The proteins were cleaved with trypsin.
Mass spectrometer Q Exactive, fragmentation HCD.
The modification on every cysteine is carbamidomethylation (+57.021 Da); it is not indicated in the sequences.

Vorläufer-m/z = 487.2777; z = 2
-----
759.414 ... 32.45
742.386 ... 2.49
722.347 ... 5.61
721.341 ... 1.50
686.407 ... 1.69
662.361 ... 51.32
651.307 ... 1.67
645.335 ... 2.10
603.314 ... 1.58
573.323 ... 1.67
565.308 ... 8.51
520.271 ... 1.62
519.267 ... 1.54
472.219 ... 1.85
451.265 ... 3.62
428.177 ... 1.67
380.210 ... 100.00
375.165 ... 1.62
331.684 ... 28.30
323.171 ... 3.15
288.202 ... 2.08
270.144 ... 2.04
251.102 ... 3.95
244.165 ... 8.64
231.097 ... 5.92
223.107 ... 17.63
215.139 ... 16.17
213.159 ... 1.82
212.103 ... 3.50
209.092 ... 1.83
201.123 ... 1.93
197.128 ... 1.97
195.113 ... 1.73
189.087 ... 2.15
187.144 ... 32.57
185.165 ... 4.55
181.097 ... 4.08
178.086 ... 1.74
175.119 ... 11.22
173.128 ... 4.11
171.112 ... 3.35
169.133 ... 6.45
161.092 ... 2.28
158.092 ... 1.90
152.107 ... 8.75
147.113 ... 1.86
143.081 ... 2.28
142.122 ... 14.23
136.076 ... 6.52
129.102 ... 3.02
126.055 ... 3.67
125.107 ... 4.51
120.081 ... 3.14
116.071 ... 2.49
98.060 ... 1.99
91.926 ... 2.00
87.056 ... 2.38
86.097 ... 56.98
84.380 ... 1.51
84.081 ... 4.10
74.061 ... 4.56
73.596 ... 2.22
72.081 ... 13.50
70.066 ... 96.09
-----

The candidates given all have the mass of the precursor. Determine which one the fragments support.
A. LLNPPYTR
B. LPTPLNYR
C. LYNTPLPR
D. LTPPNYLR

Select D (LTPPNYLR). Matched b and y ions per candidate: 1 for A, 4 for B, 1 for C and 9 for D.

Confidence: 0.99
Matched peaks: 70.066 P immonium, 74.061 T immonium, 86.097 L/I immonium, 87.056 N immonium, 136.076 Y immonium, 158.092 y1-17, 175.119 y1, 187.144 a2, 195.113 internal PP, 197.128 b2-18, 212.103 internal PN, 215.139 b2, 288.202 y2, 323.171 y5-17(2+), 331.684 y5(2+), 375.165 internal PNY, 380.210 y6(2+), 451.265 y3, 472.219 internal PPNY, 565.308 y4, 645.335 y5-17, 662.361 y5, 742.386 y6-17, 759.414 y6